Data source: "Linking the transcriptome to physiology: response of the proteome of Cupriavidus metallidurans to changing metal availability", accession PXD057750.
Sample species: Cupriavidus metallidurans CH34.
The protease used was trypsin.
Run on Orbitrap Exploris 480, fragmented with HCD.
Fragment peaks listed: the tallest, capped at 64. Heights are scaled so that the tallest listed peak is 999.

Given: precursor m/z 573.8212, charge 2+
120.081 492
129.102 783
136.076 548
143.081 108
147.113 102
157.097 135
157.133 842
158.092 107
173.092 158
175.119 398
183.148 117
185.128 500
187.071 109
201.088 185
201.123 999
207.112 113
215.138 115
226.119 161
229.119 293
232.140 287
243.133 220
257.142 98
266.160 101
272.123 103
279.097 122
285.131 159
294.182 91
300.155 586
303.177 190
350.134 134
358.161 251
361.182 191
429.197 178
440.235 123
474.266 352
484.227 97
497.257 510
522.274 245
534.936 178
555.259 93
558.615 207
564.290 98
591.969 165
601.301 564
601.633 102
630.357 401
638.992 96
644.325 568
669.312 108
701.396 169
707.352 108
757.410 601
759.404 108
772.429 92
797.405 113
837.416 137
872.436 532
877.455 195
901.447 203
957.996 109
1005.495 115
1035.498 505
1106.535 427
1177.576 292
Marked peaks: 147.113 = y1, 294.182 = y2, 522.274 = y4, 707.352 = y6, 877.455 = y8, 157.097 = b2, 129.102 = a2, 120.081 = imm. F
Peptide: GVLGLNAPMFK [fairly high]
Mods: none
Formula: C53H87N13O13S
Theoretical neutral mass: 1145.6267 Da
Precursor error: +1.0 ppm
Intensity explained: 13%
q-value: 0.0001
Order not shown by the fragments: G1-V2, G4-L5, N6-A7, P8-M9
Likely co-fragmented peptide: LADIEAAYDLFGHQR (3+), giving 175.119 = y1, 185.128 = b2, 300.155 = b3, 303.177 = y2, 440.235 = y3, 497.257 = y4, 644.325 = y5, 757.410 = y6, 872.436 = y7, 1035.498 = y8, 1106.535 = y9, 1177.576 = y10